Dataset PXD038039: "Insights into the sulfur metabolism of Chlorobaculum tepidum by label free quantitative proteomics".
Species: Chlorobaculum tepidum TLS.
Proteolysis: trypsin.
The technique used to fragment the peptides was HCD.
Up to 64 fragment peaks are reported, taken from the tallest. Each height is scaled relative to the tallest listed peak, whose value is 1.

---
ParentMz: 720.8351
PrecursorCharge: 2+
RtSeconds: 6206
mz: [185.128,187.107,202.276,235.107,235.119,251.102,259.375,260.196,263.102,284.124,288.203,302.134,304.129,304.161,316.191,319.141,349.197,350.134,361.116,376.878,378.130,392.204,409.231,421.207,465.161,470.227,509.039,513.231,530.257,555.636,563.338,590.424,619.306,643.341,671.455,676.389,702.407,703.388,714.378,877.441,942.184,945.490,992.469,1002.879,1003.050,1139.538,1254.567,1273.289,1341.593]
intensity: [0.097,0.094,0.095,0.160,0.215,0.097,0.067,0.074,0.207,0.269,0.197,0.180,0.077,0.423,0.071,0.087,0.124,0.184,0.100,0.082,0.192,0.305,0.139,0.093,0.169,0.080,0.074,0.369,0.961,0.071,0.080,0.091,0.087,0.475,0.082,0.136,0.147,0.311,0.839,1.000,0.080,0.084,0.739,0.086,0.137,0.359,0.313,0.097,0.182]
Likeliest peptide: VSDFDYALPEER, probability 99%
Formula: C64H93N15O23; Calculated mass: 1439.6569 Da; Mass error: -0.9 ppm; Matched intensity: 68%; Bond coverage: 9 of 11; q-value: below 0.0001; Protein match: S-adenosylmethionine:tRNA ribosyltransferase-isomerase (queA, Q8KEY7); Neutral mass: 1439.656 Da; Order taken from the database: P9-E10, E11-R12
Assigned peaks: y2 at 304.16, y4 at 530.26, y5 at 643.34, y6 at 714.38, y7 at 877.44, y8 at 992.47, y9 at 1139.54, y10 at 1254.57, y11 at 1341.59, b2 at 187.11, b3 at 302.13, y4-NH3 at 513.23, b3-H2O at 284.12, internal-AL at 185.13, internal-YA at 235.11, internal-DF at 263.10, internal-SDF at 350.13, internal-DFD at 378.13, internal-SDFD at 465.16